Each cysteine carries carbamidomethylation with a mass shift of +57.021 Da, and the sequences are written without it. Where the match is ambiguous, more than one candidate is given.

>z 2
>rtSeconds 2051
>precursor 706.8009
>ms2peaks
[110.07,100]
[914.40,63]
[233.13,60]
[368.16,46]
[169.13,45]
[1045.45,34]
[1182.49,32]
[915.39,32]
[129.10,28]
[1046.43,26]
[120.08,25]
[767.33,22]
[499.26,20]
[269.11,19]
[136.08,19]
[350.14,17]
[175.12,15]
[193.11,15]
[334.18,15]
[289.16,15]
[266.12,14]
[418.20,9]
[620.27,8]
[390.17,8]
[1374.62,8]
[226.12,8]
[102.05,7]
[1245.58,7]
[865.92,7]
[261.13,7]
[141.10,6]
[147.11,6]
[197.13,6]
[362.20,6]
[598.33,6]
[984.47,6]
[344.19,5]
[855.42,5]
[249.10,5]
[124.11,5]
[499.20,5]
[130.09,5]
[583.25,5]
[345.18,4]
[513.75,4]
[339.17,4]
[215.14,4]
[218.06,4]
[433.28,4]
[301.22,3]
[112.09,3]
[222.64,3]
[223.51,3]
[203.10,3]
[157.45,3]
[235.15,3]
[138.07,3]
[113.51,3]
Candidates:
#1 TEHMFFSDENR (high)
Modifications: none; Formula: C60H85N17O21S; Intensity explained: 50%; Protein: Pyruvate, phosphate dikinase (ppdK, S6A7V9); Location: 579-589; Order not fixed by the main ion series: T1-E2, S7-D8
Fragment annotation:
y_1	175.12
y_2	289.16
y_3	418.20
y_5	620.27
y_6	767.33
y_7	914.40
y_8	1045.45
y_9	1182.49
b_3	368.16
b_4	499.20
b_3-H2O	350.14
a_2	203.10
int. HM	269.11
E immonium	102.05
H immonium	110.07
R-NH3 immonium	112.09
F immonium	120.08
Probably mixed in: M(ox)IELNKENFEQEVHQSK, 3+, precursor 707.01. Ions: y_1 147.11, b_2 261.13, y_3 362.20, b_3 390.17, y_4 499.26, y_5 598.33, y_8 984.47, y_11 1374.62

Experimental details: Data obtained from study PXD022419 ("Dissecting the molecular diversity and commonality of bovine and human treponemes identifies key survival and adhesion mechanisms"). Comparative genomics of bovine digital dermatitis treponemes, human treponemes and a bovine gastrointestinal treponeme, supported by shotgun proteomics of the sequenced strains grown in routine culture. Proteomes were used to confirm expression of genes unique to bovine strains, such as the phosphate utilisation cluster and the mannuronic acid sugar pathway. Sample details: organism: Treponema pedis; material: cell pellet. Protein cleavage by trypsin. Mass spectrometer: Q Exactive.